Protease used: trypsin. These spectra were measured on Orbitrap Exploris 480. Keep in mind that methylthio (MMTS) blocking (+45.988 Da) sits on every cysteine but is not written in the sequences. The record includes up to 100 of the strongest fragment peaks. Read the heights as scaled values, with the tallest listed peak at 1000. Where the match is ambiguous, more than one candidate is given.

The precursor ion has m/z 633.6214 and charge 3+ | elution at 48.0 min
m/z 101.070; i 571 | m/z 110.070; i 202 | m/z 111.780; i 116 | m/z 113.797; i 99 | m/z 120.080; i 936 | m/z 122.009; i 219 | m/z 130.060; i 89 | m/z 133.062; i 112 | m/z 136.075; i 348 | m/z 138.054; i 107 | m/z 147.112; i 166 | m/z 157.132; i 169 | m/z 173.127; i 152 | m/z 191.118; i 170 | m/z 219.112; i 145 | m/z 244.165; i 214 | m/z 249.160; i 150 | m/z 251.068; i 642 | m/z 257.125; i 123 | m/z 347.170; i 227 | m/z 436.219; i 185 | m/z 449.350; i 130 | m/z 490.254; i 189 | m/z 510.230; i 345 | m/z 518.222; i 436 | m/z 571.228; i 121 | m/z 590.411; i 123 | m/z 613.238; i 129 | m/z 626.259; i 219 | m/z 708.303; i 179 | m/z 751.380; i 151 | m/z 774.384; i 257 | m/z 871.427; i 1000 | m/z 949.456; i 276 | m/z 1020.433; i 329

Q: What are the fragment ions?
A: Imm-Q 101.070, Imm-H 110.070, Imm-F 120.080, Imm-Y 136.075, y1 147.112, a2 191.118, b2 219.112, int(QQ) 257.125, b3 347.170, y7^2 436.219, b4 510.230, int(PFEDH) 626.259, b6 751.380, y6 774.384, y7 871.427, y8 1020.433

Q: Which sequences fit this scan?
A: FAQYLQQCPFEDHVK
Posterior probability: 99%

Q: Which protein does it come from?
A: Albumin (ALB, P02768), residues 51 to 65.

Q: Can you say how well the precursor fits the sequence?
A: Calc. m/z 633.6237, error -3.6 ppm.

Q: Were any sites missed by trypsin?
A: No missed cleavages.